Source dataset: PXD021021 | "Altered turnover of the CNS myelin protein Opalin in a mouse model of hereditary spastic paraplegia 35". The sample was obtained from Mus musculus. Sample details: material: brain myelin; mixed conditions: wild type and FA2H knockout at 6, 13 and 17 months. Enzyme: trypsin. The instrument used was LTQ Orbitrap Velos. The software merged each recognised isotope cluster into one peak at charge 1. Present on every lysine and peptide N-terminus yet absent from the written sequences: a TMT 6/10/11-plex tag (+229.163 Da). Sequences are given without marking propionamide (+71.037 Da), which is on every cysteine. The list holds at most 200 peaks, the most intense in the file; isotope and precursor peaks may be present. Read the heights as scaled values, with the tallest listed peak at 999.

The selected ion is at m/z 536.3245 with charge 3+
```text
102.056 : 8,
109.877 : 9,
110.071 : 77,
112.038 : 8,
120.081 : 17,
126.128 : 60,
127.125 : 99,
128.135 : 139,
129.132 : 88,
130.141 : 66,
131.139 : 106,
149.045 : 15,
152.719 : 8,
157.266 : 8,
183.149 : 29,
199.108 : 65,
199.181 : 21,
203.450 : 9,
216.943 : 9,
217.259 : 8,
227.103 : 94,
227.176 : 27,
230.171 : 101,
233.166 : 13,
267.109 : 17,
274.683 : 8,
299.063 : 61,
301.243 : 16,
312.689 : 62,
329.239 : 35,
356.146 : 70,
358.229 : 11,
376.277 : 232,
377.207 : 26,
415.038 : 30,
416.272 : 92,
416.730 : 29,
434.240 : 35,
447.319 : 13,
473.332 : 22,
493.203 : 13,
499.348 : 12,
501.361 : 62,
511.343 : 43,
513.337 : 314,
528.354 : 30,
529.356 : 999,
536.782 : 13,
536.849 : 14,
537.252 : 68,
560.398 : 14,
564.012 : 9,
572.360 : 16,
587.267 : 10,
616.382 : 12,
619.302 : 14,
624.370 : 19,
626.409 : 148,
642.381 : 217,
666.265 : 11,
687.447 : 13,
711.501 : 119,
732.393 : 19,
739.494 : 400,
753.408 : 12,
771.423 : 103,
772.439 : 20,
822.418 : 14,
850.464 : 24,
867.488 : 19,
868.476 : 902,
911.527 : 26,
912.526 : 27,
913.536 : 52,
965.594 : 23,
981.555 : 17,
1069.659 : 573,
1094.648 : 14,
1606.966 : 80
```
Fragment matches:
| m/z | ion |
|---|---|
| 376.277 | y1 +K |
| 513.337 | y2 +H |
| 642.381 | y3 +E |
| 771.423 | y4 +E |
| 868.476 | y5 +P |
| 981.555 | y6 +I |
| 329.239 | b1 +V |
| 416.272 | b2 +S |
| 529.356 | b3 +I |
| 626.409 | b4 +P |
| 739.494 | b5 +I |
| 965.594 | b7 +PE |
| 624.370 | y3-18 |
| 312.689 | y3-18(2+) |
| 753.408 | y4-18 |
| 377.207 | y4-18(2+) |
| 850.464 | y5-18 |
| 511.343 | b3-18 |
| 301.243 | a1 |
| 501.361 | a3 |
| 711.501 | a5 |
| 1606.966 | parent |
| 199.108 | PE-28 internal |
| 227.103 | PE internal |
| 267.109 | EH internal |
| 356.146 | PEE internal |
| 493.203 | PEEH internal |
| 102.056 | Imm-E |
| 110.071 | Imm-H |
| 230.171 | intact tag |
| 126.128 | reporter |
| 127.125 | reporter |
| 128.135 | reporter |
| 129.132 | reporter |
| 130.141 | reporter |
| 131.139 | reporter |
Assignment: VSIPIPEEHK (0.99)
Elemental formula: C68[13C]8H125N15[15N]2O20; Theoretical neutral mass: 1605.9496 Da; Error: +1.3 ppm; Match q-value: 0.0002